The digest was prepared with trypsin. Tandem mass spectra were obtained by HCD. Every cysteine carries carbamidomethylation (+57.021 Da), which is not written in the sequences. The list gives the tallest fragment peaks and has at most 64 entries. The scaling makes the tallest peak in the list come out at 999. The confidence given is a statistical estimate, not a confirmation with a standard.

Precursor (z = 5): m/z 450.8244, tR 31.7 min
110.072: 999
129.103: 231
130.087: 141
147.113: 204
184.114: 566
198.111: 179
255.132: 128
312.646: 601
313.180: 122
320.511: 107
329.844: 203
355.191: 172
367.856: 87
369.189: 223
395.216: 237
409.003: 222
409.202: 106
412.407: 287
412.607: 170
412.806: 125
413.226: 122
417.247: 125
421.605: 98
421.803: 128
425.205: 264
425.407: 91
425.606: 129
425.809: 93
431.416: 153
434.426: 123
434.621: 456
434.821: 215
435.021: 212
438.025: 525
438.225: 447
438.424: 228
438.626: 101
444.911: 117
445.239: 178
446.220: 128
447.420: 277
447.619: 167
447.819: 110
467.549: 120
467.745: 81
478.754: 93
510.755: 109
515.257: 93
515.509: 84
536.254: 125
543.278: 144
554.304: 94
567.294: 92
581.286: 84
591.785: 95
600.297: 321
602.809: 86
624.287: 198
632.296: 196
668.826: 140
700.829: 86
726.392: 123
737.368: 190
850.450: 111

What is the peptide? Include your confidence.
RTHNDIIHNENM[+15.9949]RQGRDK - near certain, 99%

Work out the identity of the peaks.
110.072 = Imm-H, 129.103 = y1-H2O, 130.087 = y1-NH3, 147.113 = y1, 198.111 = b3²⁺, 255.132 = b4²⁺, 312.646 = b5²⁺, 329.844 = b8³⁺, 367.856 = b9³⁺, 369.189 = b6²⁺, 395.216 = b3, 438.025 = precursor-CH4SO⁵⁺, 438.225 = precursor-CH4SO⁵⁺ 13C, 438.424 = precursor-CH4SO⁵⁺ 13C2, 438.626 = precursor-CH4SO⁵⁺ 13C3, 447.420 = precursor-NH3⁵⁺, 447.619 = precursor-NH3⁵⁺ 13C, 447.819 = precursor-NH3⁵⁺ 13C2, 467.549 = y11³⁺, 478.754 = y8-CH4SO²⁺, 510.755 = y8²⁺, 581.286 = y14³⁺, 600.297 = y10-CH4SO²⁺, 624.287 = b5, 632.296 = y10²⁺, 668.826 = y11-CH4SO²⁺, 700.829 = y11²⁺, 737.368 = b6, 850.450 = b7

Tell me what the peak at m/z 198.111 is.
m/z 198.111 is b3²⁺: the first 3 residues (RTH), charge 2+.